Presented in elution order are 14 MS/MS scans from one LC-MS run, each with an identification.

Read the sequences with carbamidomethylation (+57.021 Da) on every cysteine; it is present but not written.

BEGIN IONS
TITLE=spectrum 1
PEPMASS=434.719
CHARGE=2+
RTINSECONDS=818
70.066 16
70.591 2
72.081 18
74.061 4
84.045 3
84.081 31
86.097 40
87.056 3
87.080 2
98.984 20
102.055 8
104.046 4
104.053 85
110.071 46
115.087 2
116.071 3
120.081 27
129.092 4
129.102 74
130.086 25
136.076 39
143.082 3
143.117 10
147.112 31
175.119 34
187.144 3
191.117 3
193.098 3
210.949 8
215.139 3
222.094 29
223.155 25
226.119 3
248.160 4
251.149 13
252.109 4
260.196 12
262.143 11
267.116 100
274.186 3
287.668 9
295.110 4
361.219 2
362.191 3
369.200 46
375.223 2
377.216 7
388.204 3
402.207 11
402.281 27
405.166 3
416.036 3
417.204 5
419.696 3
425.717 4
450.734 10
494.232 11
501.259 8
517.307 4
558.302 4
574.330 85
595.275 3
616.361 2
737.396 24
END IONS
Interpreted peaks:
* 175.119 = y1 +R
* 274.186 = y2 +V
* 402.281 = y3 +K
* 517.307 = y4 +D
* 574.330 = y5 +G
* 287.668 = y5^2
* 737.396 = y6 +Y
* 369.200 = y6^2
* 295.110 = b2 +MY
* 267.116 = a2
* 425.717 = precursor-H2O^2
* 72.081 = immonium V
* 84.081 = immonium K-NH3
* 104.053 = immonium M
* 136.076 = immonium Y
Peptide call: MYGDKVR, almost certain
PTMs: none
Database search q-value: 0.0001
Protein match: Leukotriene A(4) hydrolase (A0A7M7G9D0)

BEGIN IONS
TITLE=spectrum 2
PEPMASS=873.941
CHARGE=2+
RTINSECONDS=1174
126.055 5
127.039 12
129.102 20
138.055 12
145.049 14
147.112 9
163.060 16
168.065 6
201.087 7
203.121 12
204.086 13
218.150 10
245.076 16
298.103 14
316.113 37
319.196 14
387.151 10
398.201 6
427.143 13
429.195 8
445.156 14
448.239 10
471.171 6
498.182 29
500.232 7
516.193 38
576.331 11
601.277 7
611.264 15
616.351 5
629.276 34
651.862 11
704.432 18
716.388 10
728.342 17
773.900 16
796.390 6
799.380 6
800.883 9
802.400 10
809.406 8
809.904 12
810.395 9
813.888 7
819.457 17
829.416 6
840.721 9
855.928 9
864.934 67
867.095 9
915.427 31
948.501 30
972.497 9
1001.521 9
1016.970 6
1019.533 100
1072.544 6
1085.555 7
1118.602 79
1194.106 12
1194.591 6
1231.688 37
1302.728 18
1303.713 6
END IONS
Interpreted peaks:
* 147.112 = y1 +K
* 218.150 = y2 +A
* 319.196 = y3 +T
* 448.239 = y4 +E
* 576.331 = y5 +K
* 704.432 = y6 +K
* 819.457 = y7 +D
* 948.501 = y8 +E
* 1019.533 = y9 +A
* 1118.602 = y10 +V
* 1231.688 = y11 +L
* 616.351 = y11^2
* 1302.728 = y12 +A
* 651.862 = y12^2
* 716.388 = y13^2 +E
* 773.900 = y14^2 +D
* 201.087 = b2 +EA
* 316.113 = b3 +D
* 445.156 = b4 +E
* 516.193 = b5 +A
* 629.276 = b6 +L
* 728.342 = b7 +V
* 799.380 = b8 +A
* 800.883 = b15^2
* 129.102 = y1-H2O
* 1001.521 = y9-H2O
* 298.103 = b3-H2O
* 427.143 = b4-H2O
* 498.182 = b5-H2O
* 611.264 = b6-H2O
* 864.934 = precursor-H2O^2
* 245.076 = internal DE
* 387.151 = internal ADEA
* 429.195 = internal DEAL
Peptide call: EADEALVAEDKKETAK, almost certain
PTMs: none
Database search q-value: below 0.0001
Protein match: Transcription factor BTF3 (100114193, A0A7M7GC88)

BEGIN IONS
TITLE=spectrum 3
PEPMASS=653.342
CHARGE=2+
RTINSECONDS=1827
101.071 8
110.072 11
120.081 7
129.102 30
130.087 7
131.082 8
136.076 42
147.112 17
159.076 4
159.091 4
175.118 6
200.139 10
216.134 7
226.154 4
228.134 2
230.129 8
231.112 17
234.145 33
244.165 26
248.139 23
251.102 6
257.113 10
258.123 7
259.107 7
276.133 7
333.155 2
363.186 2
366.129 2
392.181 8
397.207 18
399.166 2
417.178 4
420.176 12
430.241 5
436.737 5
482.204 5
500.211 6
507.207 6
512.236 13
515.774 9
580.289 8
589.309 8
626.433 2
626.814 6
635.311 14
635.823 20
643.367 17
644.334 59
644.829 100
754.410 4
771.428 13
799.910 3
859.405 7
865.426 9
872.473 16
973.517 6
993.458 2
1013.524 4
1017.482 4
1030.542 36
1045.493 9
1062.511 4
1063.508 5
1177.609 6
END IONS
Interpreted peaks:
* 147.112 = y1 +K
* 244.165 = y2 +P
* 430.241 = y3 +W
* 643.367 = y5 +GR
* 771.428 = y6 +Q
* 872.473 = y7 +T
* 436.737 = y7^2
* 973.517 = y8 +T
* 1030.542 = y9 +G
* 515.774 = y9^2
* 1177.609 = y10 +F
* 589.309 = y10^2
* 276.133 = b2 +QF
* 333.155 = b3 +G
* 1062.511 = b9
* 580.289 = b10^2 +P
* 129.102 = y1-H2O
* 130.087 = y1-NH3
* 226.154 = y2-H2O
* 1013.524 = y9-NH3
* 258.123 = b2-H2O
* 259.107 = b2-NH3
* 417.178 = b4-NH3
* 859.405 = b8-NH3
* 1045.493 = b9-NH3
* 101.071 = a1
* 248.139 = a2
* 644.334 = precursor-H2O^2
* 644.829 = precursor-NH3^2
* 131.082 = internal GT-CO
* 159.076 = internal GT
* 120.081 = immonium F
* 159.091 = immonium W
* 1063.508 = b9 isotope
Peptide call: QFGTTQGRWPK, almost certain
PTMs: none
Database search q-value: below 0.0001
Protein match: Large ribosomal subunit protein uL22 (100118206, A0A7M7HJN3)

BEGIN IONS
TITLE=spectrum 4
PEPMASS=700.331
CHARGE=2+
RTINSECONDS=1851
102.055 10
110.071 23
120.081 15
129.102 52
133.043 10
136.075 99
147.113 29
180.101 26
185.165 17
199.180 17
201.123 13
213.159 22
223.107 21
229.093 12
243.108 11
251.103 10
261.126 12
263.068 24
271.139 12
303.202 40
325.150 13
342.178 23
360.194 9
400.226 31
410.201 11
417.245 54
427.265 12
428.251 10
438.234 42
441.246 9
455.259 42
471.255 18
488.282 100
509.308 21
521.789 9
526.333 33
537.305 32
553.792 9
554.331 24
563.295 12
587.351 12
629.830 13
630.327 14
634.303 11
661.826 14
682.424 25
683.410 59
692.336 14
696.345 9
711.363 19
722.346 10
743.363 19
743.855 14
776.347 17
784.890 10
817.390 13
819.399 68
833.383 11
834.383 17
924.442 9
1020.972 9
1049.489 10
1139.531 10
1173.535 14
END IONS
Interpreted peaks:
* 147.113 = y1 +K
* 428.251 = y4 +PSP
* 924.442 = y8
* 1139.531 = y10 +NT
* 261.126 = b2 +IM[Oxidation]
* 129.102 = y1-H2O
* 743.363 = y7-H2O
* 136.075 = immonium Y
Peptide call: IM[Oxidation]NTYSVM[Oxidation]PSPK, highly likely
PTMs: oxidation on M2 and oxidation on M8
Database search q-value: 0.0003
Protein match: Tubulin beta chain (100119733, A0A7M7GDN9)

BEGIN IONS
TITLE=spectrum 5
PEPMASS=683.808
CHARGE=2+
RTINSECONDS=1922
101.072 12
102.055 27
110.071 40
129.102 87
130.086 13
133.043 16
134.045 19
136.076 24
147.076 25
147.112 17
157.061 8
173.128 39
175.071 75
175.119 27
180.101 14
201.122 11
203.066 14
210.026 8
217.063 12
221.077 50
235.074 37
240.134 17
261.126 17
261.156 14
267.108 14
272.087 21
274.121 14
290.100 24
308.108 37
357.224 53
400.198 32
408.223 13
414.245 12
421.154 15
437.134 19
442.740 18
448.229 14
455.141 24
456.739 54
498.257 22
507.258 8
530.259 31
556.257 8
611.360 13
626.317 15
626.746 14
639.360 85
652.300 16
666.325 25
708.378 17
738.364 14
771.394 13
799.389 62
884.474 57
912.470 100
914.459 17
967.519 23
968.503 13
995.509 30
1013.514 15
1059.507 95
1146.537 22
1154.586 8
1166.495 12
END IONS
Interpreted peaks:
* 134.045 = y1 +D
* 221.077 = y2 +S
* 308.108 = y3 +S
* 455.141 = y4 +M[Oxidation]
* 1166.495 = y10
* 201.122 = b2 +SL
* 357.224 = b3 +R
* 414.245 = b4 +G
* 639.360 = b6 +PQ
* 799.389 = b7 +C
* 400.198 = b7^2
* 912.470 = b8 +L
* 456.739 = b8^2
* 1059.507 = b9 +M[Oxidation]
* 530.259 = b9^2
* 1146.537 = b10 +S
* 203.066 = y2-H2O
* 290.100 = y3-H2O
* 437.134 = y4-H2O
* 448.229 = b8-NH3^2
* 995.509 = b9-CH4SO
* 173.128 = a2
* 611.360 = a6
* 771.394 = a7
* 884.474 = a8
* 147.076 = internal SS-CO
* 157.061 = internal SS-H2O
* 175.071 = internal SS
* 217.063 = internal M[Oxidation]S-H2O
* 235.074 = internal M[Oxidation]S
* 261.126 = internal LM[Oxidation]
* 274.121 = internal CL
* 421.154 = internal CLM[Oxidation]
* 101.072 = immonium Q
* 133.043 = immonium C(cam)
Peptide call: SLRGPQCLM[Oxidation]SSD, almost certain
PTMs: oxidation on M9
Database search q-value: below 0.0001
Protein match: UDP-N-acetylglucosamine diphosphorylase (100118725, A0A7M7G7M0)

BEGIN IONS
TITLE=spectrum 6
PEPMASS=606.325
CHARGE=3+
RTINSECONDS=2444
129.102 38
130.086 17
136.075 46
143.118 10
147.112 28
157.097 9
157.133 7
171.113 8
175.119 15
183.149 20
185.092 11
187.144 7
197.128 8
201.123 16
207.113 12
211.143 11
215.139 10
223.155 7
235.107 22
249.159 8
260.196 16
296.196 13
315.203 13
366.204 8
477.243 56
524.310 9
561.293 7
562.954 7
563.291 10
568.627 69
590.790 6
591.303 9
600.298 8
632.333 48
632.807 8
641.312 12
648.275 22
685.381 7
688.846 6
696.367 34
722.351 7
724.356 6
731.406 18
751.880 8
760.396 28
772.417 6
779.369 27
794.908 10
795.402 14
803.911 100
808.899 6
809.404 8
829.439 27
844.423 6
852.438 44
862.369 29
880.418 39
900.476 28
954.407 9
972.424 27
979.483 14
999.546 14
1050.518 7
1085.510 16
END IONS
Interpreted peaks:
* 147.112 = y1 +K
* 260.196 = y2 +L
* 524.310 = y4 +TY
* 696.367 = y12^2
* 760.396 = y13^2 +Q
* 803.911 = y14^2 +S
* 852.438 = y15^2 +P
* 568.627 = y15^3
* 211.143 = b2 +LP
* 129.102 = y1-H2O
* 130.086 = y1-NH3
* 751.880 = y13-NH3^2
* 794.908 = y14-H2O^2
* 795.402 = y14-NH3^2
* 688.846 = b13-H2O^2
* 183.149 = a2
* 136.075 = immonium Y
Peptide call: LPSQGNRPQSVETYLK, highly likely
PTMs: none
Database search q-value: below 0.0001
Protein match: NADP-dependent oxidoreductase domain-containing protein (A0A7M7G3Z9)
Apparently also in the isolation window: EVDRLEDDLVAEREK, charge 3, m/z 605.97; its peaks: y5 632.333, y6 731.406, b8 972.424, b9 1085.510

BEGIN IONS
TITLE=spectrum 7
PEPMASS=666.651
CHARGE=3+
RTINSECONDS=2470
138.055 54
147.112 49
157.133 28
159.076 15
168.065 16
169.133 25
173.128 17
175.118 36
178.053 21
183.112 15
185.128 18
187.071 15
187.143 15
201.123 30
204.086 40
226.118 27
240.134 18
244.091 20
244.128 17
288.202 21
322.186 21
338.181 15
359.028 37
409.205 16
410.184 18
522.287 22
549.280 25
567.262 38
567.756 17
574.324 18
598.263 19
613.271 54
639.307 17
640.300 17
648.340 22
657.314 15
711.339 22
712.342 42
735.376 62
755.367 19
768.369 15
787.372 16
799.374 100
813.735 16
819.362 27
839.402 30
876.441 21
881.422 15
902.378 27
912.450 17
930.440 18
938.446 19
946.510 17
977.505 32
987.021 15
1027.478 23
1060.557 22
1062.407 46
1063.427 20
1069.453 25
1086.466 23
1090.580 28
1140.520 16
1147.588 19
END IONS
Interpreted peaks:
* 175.118 = y1 +R
* 338.181 = y2 +Y
* 613.271 = y4 +QM[Oxidation]
* 712.342 = y5 +V
* 799.374 = y6 +S
* 912.450 = y7 +I
* 1027.478 = y8 +D
* 657.314 = b6
* 1086.466 = b11
* 549.280 = y4-CH4SO
* 648.340 = y5-CH4SO
* 735.376 = y6-CH4SO
* 240.134 = b2-NH3
* 639.307 = b6-H2O
* 244.091 = internal AGD
Peptide call: QKDADVAGDADISVQM[Oxidation]YR, highly likely
PTMs: oxidation on M16
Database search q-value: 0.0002
Protein match: Uncharacterized protein (A0A7M7H8W7)
Apparently also in the isolation window: DKLNNQVLFDK, charge 2, m/z 667.36; its peaks: y1 147.112, b2 244.128, y3 409.205, y4 522.287, y8 977.505, y9 1090.580

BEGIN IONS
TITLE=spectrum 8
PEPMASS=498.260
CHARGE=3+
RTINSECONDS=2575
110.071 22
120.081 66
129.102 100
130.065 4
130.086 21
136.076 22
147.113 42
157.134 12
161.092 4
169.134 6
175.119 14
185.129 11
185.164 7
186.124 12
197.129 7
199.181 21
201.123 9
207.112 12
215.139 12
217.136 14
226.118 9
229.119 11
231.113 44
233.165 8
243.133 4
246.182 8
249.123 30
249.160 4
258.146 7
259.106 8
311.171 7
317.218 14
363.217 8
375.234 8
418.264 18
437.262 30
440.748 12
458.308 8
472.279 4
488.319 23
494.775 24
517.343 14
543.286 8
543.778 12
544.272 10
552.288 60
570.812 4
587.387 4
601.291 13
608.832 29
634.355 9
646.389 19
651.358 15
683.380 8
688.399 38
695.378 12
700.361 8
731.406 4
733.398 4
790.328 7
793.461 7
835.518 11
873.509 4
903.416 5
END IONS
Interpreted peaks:
* 147.113 = y1 +K
* 317.218 = y3 +GI
* 418.264 = y4 +T
* 688.399 = y7 +GNV
* 873.509 = y9 +GK
* 437.262 = y9^2
* 494.775 = y10^2 +D
* 552.288 = y11^2 +D
* 608.832 = y12^2 +L
* 129.102 = y1-H2O
* 130.086 = y1-NH3
* 201.123 = y4-NH3^2
* 543.286 = y11-H2O^2
* 543.778 = y11-NH3^2
* 259.106 = b2-H2O
* 249.123 = a2
* 186.124 = internal GK
* 229.119 = internal LD
* 258.146 = internal VTG
* 120.081 = immonium F
Peptide call: EFLDDGKGNVTGIK, almost certain
PTMs: none
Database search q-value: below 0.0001

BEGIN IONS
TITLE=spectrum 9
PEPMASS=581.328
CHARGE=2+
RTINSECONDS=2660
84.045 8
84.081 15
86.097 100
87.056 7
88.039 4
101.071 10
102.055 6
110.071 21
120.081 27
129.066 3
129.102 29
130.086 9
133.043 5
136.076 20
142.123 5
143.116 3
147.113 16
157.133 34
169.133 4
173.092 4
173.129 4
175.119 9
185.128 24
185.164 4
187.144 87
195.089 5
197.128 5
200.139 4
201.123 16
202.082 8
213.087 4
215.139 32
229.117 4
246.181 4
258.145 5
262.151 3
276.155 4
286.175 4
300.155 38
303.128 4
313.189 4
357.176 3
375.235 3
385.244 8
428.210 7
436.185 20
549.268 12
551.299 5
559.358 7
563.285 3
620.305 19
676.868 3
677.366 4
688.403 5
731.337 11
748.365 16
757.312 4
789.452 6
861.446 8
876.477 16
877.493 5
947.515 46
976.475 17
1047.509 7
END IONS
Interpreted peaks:
* 175.119 = y1 +R
* 262.151 = y2 +S
* 375.235 = y3 +I
* 559.358 = y5 +AI
* 688.403 = y6 +E
* 789.452 = y7 +T
* 876.477 = y8 +S
* 947.515 = y9 +A
* 215.139 = b2 +TI
* 286.175 = b3 +A
* 197.128 = b2-H2O
* 187.144 = a2
* 385.244 = internal AIIS
* 84.045 = immonium E-H2O
* 86.097 = immonium L/I
* 102.055 = immonium E
Peptide call: TIASTEAIISR, almost certain
PTMs: none
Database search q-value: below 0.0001
Apparently also in the isolation window: LADIQAICEK, charge 2, m/z 580.80; its peaks: y1 147.113, b2 185.128, y2 276.155, b3 300.155, y3 436.185, y4 549.268, y5 620.305, y6 748.365, y7 861.446, y8 976.475, y9 1047.509

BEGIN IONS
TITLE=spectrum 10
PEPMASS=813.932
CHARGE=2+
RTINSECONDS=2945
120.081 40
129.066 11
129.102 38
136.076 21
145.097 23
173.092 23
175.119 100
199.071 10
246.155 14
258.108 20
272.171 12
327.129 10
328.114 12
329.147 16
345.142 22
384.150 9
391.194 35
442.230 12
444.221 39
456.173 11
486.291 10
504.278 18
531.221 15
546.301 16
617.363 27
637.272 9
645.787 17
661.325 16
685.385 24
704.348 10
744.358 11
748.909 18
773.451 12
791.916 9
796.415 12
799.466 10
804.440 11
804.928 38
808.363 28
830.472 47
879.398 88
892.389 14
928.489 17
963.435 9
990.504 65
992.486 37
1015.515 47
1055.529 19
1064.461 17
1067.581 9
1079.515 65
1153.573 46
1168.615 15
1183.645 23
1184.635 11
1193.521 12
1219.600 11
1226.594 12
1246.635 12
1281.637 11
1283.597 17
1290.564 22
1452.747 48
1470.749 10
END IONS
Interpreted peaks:
* 175.119 = y1 +R
* 444.221 = y4 +PGD
* 685.385 = y13^2
* 129.066 = b2 +GA
* 258.108 = b3 +E
* 329.147 = b4 +A
* 442.230 = b5 +L
* 1183.645 = b12
* 1452.747 = b15 +PGD
* 1055.529 = y10-NH3
* 1168.615 = y11-NH3
* 804.928 = precursor-H2O^2
Peptide call: GAEALLSNTGLRPGDR, highly likely
PTMs: none
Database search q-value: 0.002
Protein match: Luciferin 4-monooxygenase (100121108, A0A7M7G9N2)
Apparently also in the isolation window: TAGDGFSIAM[Oxidation]DNSVAR, charge 2, m/z 814.37; its peaks: b2 173.092, y2 246.155, b4 345.142, y5 546.301, y6 661.325, y7 808.363, y8 879.398, y9 992.486, y10 1079.515

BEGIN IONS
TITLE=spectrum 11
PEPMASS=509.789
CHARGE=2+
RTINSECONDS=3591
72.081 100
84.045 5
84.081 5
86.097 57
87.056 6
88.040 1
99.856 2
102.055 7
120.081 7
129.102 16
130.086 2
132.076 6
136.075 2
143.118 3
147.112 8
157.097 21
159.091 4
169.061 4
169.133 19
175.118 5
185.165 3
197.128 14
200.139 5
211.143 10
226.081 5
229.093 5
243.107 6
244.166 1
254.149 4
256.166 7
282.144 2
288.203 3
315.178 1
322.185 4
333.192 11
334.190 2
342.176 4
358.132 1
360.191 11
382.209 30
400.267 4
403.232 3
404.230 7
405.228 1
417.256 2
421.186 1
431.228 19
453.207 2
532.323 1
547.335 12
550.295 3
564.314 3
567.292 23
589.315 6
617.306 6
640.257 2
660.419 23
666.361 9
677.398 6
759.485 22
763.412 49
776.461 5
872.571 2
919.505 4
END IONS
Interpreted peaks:
* 147.112 = y1 +K
* 333.192 = y2 +W
* 404.230 = y3 +A
* 567.292 = y4 +Y
* 666.361 = y5 +V
* 763.412 = y6 +P
* 382.209 = y6^2
* 919.505 = y8 +GV
* 157.097 = b2 +VG
* 256.166 = b3 +V
* 130.086 = y1-NH3
* 315.178 = y2-H2O
* 129.102 = a2
* 169.133 = internal VP-CO
* 197.128 = internal VP
* 254.149 = internal GVP
* 360.191 = internal PVY
* 421.186 = internal YAW
* 431.228 = internal PVYA
* 617.306 = internal PVYAW
* 72.081 = immonium V
* 84.081 = immonium K-NH3
* 136.075 = immonium Y
* 159.091 = immonium W
Peptide call: VGVPVYAWK, almost certain
PTMs: none
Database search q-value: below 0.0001
Protein match: Adenosylhomocysteinase (A0A7M6UV94)

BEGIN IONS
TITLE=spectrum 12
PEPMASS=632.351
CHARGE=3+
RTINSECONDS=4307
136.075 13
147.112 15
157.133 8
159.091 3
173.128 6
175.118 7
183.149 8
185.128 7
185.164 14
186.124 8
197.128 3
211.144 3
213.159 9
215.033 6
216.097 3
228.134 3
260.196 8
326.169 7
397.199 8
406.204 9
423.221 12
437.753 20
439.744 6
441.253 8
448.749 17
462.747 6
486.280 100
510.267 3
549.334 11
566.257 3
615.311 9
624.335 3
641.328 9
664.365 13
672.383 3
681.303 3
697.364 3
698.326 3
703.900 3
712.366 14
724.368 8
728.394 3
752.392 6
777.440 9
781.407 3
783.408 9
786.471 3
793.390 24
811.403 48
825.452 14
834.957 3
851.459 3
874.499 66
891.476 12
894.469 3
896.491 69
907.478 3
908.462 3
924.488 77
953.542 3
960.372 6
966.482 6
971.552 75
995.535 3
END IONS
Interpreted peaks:
* 147.112 = y1 +K
* 260.196 = y2 +L
* 549.334 = y5 +FAA
* 664.365 = y6 +D
* 777.440 = y7 +L
* 874.499 = y8 +P
* 437.753 = y8^2
* 971.552 = y9 +P
* 486.280 = y9^2
* 891.476 = y17^2
* 228.134 = b2 +IN
* 441.253 = b4 +GR
* 724.368 = b7 +PGE
* 811.403 = b8 +S
* 406.204 = b8^2
* 924.488 = b9 +L
* 462.747 = b9^2
* 953.542 = y9-H2O
* 825.452 = y16-H2O^2
* 793.390 = b8-H2O
* 397.199 = b8-H2O^2
* 783.408 = a8
* 896.491 = a9
* 157.133 = internal AL-CO
* 183.149 = internal LP-CO
* 185.128 = internal AL
* 211.144 = internal LP
* 326.169 = internal PLD
* 423.221 = internal PPLD
* 615.311 = internal PLDFAA
* 641.328 = internal PPLDFA
Peptide call: INGRPGESLPPLDFAALK, almost certain
PTMs: none
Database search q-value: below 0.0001
Protein match: Pyruvate carboxylase (100115516, A0A7M7TEM9)

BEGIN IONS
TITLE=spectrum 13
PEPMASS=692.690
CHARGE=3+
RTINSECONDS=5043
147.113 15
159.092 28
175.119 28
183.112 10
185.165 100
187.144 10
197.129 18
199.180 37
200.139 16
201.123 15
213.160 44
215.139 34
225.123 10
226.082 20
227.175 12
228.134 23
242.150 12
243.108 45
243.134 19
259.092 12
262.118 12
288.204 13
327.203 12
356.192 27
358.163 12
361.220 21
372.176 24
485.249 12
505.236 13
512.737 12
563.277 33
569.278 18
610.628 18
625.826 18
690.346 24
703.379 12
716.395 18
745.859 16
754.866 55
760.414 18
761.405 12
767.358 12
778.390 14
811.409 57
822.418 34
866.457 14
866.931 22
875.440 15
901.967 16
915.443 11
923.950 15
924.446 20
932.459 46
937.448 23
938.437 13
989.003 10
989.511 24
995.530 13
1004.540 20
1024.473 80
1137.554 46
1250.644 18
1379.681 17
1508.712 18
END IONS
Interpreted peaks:
* 175.119 = y1 +R
* 361.220 = y3 +VS
* 563.277 = y5 +SD
* 822.418 = y7 +MK
* 937.448 = y8 +D
* 1024.473 = y9 +S
* 512.737 = y9^2
* 1137.554 = y10 +L
* 569.278 = y10^2
* 1250.644 = y11 +L
* 625.826 = y11^2
* 1379.681 = y12 +E
* 690.346 = y12^2
* 1508.712 = y13 +E
* 754.866 = y13^2
* 811.409 = y14^2 +L
* 875.440 = y15^2 +Q
* 932.459 = y16^2 +N
* 989.003 = y17^2 +L
* 213.160 = b2 +VL
* 327.203 = b3 +N
* 745.859 = y13-H2O^2
* 866.931 = y15-NH3^2
* 923.950 = y16-NH3^2
* 185.165 = a2
* 183.112 = internal LS-H2O
* 199.180 = internal LL-CO
* 200.139 = internal LN-CO
* 201.123 = internal LS
* 215.139 = internal LE-CO
* 225.123 = internal LE-H2O
* 227.175 = internal LL
* 228.134 = internal LN
* 242.150 = internal QL
* 243.108 = internal NQ
* 243.134 = internal LE
* 259.092 = internal EE
* 356.192 = internal LNQ
* 372.176 = internal LEE
* 924.446 = y16-NH3^2 isotope
* 989.511 = y17^2 isotope
Peptide call: VLNQLEELLSDMKSDVSR, almost certain
PTMs: none
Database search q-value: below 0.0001

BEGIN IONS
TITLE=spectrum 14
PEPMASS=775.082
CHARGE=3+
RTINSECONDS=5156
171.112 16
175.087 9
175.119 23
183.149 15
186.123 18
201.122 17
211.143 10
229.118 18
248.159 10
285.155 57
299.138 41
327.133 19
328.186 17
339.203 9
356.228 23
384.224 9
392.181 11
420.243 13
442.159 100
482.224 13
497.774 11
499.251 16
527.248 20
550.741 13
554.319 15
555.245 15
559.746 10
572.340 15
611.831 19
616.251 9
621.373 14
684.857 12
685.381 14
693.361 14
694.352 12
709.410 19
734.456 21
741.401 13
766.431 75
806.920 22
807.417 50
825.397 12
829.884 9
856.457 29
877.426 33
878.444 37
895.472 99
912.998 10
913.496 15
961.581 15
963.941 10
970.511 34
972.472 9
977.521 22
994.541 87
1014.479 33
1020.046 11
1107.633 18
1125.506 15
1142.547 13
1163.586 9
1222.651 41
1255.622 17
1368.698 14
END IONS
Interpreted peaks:
* 248.159 = y2 +TK
* 420.243 = y4 +AT
* 877.426 = y9
* 1014.479 = y10 +H
* 1142.547 = y11 +Q
* 1255.622 = y12 +L
* 1368.698 = y13 +L
* 684.857 = y13^2
* 741.401 = y14^2 +L
* 806.920 = y15^2 +M
* 856.457 = y16^2 +V
* 912.998 = y17^2 +I
* 970.511 = y18^2 +D
* 1020.046 = y19^2 +V
* 171.112 = b2 +LG
* 285.155 = b3 +N
* 384.224 = b4 +V
* 499.251 = b5 +D
* 1125.506 = y11-NH3
* 482.224 = b5-NH3
* 356.228 = a4
* 328.186 = internal VDI
* 913.496 = y17^2 isotope
Peptide call: LGNVDIVMLLLQHGADVDATTK, almost certain
PTMs: none
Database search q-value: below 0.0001

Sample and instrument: Organism: Nasonia vitripennis. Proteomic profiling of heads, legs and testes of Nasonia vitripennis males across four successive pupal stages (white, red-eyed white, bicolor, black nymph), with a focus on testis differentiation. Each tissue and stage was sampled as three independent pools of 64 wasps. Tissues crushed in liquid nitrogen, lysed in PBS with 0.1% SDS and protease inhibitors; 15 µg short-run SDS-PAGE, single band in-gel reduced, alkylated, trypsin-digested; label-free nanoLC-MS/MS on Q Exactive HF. The digest was prepared with trypsin. For these measurements the instrument was Q Exactive HF.